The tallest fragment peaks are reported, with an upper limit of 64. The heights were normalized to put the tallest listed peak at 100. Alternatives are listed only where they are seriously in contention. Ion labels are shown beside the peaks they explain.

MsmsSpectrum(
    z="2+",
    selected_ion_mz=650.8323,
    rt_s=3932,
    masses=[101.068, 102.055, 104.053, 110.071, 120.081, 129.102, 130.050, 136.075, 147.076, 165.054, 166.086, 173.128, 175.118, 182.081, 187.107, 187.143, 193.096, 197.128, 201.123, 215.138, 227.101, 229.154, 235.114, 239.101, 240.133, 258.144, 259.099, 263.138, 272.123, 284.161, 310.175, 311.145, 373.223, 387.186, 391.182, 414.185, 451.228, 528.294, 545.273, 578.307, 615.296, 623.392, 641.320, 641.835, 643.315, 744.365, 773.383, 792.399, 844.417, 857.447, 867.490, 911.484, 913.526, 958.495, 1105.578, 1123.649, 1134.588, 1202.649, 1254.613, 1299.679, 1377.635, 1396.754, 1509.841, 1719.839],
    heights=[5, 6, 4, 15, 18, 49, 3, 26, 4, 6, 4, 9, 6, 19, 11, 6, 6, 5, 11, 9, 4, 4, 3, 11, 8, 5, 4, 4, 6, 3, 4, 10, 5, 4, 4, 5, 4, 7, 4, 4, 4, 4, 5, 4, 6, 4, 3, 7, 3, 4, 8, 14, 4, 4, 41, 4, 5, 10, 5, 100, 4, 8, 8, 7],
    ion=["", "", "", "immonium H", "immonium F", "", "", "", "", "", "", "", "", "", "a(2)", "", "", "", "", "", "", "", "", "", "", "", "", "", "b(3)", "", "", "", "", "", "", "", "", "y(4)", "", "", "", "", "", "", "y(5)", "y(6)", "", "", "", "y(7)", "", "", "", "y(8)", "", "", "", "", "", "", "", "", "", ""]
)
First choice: DVGATITDPFKH - fairly high
Modifications: none
Calculated mass: 1299.6459 Da
Precursor error: +3.2 ppm
Intensity explained: 13%
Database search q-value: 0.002
Precursor neutral mass: 1299.650 Da
Residues whose order the peaks leave open: D1-G3, P9-H12

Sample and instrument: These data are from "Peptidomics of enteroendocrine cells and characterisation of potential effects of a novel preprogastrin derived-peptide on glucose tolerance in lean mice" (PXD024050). The material is from Mus musculus. No protease was added before measurement. MS/MS acquired on Q Exactive.